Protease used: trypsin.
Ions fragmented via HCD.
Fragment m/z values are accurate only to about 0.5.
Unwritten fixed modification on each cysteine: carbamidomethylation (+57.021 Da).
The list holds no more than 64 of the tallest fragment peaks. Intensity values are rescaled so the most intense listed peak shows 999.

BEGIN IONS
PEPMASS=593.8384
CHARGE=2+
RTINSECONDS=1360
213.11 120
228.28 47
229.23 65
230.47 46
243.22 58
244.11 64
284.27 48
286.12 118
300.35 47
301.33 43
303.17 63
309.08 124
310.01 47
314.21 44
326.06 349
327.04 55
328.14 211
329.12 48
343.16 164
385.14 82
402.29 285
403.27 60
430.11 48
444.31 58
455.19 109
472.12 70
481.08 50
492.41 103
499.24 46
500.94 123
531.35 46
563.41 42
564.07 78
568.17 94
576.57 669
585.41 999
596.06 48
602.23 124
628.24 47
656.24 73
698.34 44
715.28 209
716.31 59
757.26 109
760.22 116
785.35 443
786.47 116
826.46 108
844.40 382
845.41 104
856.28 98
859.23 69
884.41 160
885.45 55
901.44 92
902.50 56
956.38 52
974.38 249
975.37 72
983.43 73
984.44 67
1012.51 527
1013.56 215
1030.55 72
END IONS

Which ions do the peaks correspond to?
y2+ +KR	303.17
y3+ +V	402.29
y4+ +E	531.35
y5+ +A	602.23
y6+ +L	715.28
y7+ +E	844.40
y8++ +R	500.94
b2+ +WR	343.16
b3+ +E	472.12
b5+ +LA	656.24
b6+ +E	785.35
b7+ +V	884.41
b8+ +K	1012.51
y2-NH3+	286.12
y6-NH3+	698.34
y7-H2O+	826.46
y8-NH3+	983.43
b2-NH3+	326.06
b3-NH3+	455.19
b4-NH3+	568.17
a3+	444.31
y3+ iso1	403.27
y6+ iso1	716.31
b6+ iso1	786.47
y7+ iso1	845.41
b7+ iso1	885.45
b8+ iso1	1013.56

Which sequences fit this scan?
WRELAEVKR (prob. 0.99)

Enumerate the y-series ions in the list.
y2, y3, y4, y5, y6, y7 and y8.